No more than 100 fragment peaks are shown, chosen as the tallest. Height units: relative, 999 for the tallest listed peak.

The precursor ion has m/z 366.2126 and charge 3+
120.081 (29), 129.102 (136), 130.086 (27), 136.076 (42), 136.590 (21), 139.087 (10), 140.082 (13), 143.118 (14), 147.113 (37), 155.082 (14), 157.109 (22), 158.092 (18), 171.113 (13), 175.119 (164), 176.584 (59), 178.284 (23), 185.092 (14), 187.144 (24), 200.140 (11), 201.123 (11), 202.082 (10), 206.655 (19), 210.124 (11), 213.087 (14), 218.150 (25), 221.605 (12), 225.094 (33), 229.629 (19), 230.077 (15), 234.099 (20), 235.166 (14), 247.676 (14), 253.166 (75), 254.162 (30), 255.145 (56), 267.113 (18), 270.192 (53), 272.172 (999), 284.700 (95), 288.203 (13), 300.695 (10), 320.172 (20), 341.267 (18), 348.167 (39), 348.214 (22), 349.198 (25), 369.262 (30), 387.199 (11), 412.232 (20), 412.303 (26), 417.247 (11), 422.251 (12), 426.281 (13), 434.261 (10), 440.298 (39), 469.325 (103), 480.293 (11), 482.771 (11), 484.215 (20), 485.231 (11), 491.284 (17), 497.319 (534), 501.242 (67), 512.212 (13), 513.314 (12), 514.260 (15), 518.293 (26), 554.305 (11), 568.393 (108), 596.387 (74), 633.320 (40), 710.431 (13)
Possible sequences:
1) LRVAGVNDPR [secure]
Modifications: none | Formula: C46H81N17O14 | Theoretical neutral mass: 1095.6149 Da | Intensity explained: 71% | Bonds covered: 8 of 9 | Neutral mass: 1095.616 Da | Stretches of unproven order: L1-R2
Peak assignments:
m/z 136.590: y2^2
m/z 143.118: int VA-CO
m/z 157.109: y1-H2O
m/z 158.092: y1-NH3
m/z 171.113: int VA
m/z 175.119: y1
m/z 185.092: int DP-CO
m/z 202.082: int ND-CO
m/z 213.087: int DP
m/z 230.077: int ND
m/z 253.166: b2-NH3
m/z 254.162: y2-H2O
m/z 255.145: y2-NH3
m/z 270.192: b2
m/z 272.172: y2
m/z 341.267: a3
m/z 369.262: b3
m/z 387.199: y3
m/z 412.303: a4
m/z 440.298: b4
m/z 469.325: a5
m/z 480.293: b5-NH3
m/z 484.215: y4-NH3
m/z 497.319: b5
m/z 501.242: y4
m/z 568.393: a6
m/z 596.387: b6
m/z 710.431: b7

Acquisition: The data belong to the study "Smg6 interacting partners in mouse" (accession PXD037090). The sample was sourced from Mus musculus. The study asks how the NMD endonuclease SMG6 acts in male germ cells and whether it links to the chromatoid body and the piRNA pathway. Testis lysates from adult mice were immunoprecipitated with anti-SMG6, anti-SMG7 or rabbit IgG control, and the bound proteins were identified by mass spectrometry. Sample details: material: chromatoid body from testis; genotype: control (Smg6 floxed, Ngn3-Cre negative); extract: DDX4 immunoprecipitation (chromatoid body isolation). enzyme=trypsin. Fragmentation was carried out by HCD, with LTQ Orbitrap Elite as the instrument.